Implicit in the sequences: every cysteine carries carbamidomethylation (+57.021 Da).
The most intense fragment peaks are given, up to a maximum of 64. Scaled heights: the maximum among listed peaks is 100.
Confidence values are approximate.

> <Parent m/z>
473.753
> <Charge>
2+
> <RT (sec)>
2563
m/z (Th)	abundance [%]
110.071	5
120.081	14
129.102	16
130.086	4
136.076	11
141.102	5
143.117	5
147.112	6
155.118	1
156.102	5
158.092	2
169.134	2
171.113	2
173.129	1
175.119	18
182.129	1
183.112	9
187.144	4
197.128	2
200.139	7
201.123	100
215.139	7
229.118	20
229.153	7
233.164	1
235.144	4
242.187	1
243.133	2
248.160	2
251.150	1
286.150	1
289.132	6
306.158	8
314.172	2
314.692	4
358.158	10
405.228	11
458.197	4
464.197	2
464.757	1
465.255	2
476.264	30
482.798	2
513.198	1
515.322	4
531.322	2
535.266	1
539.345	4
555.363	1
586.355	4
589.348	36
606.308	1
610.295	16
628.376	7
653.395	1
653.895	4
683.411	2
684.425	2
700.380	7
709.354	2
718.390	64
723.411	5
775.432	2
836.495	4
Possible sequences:
1. N[Deamidated]IELAVMR | 99%
Chemical formula: C40H71N11O13S
Theoretical neutral mass: 945.4954 Da
Matched intensity: 63%
Bond coverage: 6 of 7
Source protein: Proteasome subunit alpha type-7 (PSMA7, O14818)
Protein positions: 205-212
Protein's organism: Homo sapiens
Precursor neutral mass: 945.491 Da
Residues the ladder does not order: N1-I2
Annotated peaks:
* 201.123 = a2
* 718.390 = y6
* 589.348 = y5
* 476.264 = y4
* 229.118 = b2
* 175.119 = y1
* 405.228 = y3
* 358.158 = b3
* 306.158 = y2
* 700.380 = y6-H2O
* 215.139 = internal IE-CO
* 289.132 = y2-NH3
* 143.117 = internal AV-CO
* 243.133 = internal IE
* 314.172 = internal ELA
* 171.113 = internal AV
* 158.092 = y1-NH3

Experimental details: Taxon: Homo sapiens. Peptides were produced with trypsin as the protease. Ion dissociation was performed by HCD.